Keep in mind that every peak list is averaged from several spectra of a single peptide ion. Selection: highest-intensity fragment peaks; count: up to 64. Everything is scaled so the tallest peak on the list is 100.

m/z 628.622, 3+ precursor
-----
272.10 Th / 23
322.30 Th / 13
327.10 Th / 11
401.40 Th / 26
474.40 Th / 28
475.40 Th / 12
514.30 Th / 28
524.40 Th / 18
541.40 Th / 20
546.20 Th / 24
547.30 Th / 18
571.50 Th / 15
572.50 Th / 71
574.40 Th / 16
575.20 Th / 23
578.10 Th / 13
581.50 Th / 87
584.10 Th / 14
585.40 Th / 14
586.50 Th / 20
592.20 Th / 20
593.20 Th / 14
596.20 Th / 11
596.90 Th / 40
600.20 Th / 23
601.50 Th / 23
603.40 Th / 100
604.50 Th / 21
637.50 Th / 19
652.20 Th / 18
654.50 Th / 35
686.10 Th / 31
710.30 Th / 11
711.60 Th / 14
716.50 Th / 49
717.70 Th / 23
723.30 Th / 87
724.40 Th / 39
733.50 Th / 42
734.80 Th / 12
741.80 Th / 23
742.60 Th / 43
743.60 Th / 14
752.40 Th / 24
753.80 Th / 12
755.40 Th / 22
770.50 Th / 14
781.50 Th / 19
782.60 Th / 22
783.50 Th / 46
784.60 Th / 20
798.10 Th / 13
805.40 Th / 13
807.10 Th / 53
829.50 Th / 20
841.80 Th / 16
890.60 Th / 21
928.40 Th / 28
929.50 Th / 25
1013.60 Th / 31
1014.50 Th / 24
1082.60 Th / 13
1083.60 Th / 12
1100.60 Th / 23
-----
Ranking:
  DM(ox)EM(ox)LAPGYTQTLEPR 90%
Calculated monoisotopic mass: 1882.8441 Da
Peak annotations: 272.10 -> y2, 401.40 -> y3, 514.30 -> y4, 571.50 -> b10++, 581.50 -> y10++, 652.20 -> b5, 686.10 -> b12++, 723.30 -> b6, 724.40 -> b6 iso1, 733.50 -> b13-H2O++, 742.60 -> b13++, 798.10 -> b14-H2O++, 807.10 -> b14++

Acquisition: Taxonomy: Escherichia coli. The technique used to fragment the peptides was CID. Fragment m/z values are accurate only to about 0.5.